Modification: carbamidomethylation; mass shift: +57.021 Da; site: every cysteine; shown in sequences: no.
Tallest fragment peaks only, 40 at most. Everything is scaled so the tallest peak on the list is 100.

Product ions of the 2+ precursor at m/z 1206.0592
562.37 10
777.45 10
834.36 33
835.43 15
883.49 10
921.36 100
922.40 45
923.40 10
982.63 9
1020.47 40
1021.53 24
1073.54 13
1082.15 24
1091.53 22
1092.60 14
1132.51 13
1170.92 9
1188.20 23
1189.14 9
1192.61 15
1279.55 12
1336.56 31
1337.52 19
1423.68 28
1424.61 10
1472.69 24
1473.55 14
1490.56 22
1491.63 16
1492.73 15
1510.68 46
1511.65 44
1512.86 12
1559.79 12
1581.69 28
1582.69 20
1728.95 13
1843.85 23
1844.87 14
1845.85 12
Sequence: FTYGVDFASSGSTAVSGSQTGSAAR (very strong)
Modified residues: none
Molecular formula: C102H155N29O39
Matched intensity: 87%
Backbone bonds with an ion: 15 of 24
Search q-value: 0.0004
Precursor neutral mass: 2410.104 Da
Stretches of unproven order: F1-T2, Y3-V5, S18-Q19, T20-R25
Assigned peaks: y6 at 562.37 | y8 at 777.45 | y9 at 834.36 | y9 13C at 835.43 | b8-H2O at 883.49 | y10 at 921.36 | y10 13C at 922.40 | y11 at 1020.47 | y11 13C at 1021.53 | y12-H2O at 1073.54 | y23++ at 1082.15 | y12 at 1091.53 | y12 13C at 1092.60 | b11 at 1132.51 | y13 at 1192.61 | y14 at 1279.55 | y15 at 1336.56 | y15 13C at 1337.52 | y16 at 1423.68 | y16 13C at 1424.61 | b15-H2O at 1472.69 | b15-H2O 13C at 1473.55 | b15 at 1490.56 | b15 13C at 1491.63 | y17 at 1510.68 | y17 13C at 1511.65 | y18 at 1581.69 | y18 13C at 1582.69 | y19 at 1728.95 | y20 at 1843.85 | y20 13C at 1844.87

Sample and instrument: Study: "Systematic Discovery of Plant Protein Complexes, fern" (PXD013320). Organism: Ceratopteris richardii. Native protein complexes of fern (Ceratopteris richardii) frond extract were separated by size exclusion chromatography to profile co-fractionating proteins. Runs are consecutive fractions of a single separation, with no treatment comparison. Sample details: run type: fraction series; material: frond extract; extract: native extract, size exclusion chromatography. The sample was digested using trypsin. Instrument of acquisition: Orbitrap Fusion. Expect fragment mass errors of up to 0.5 m/z.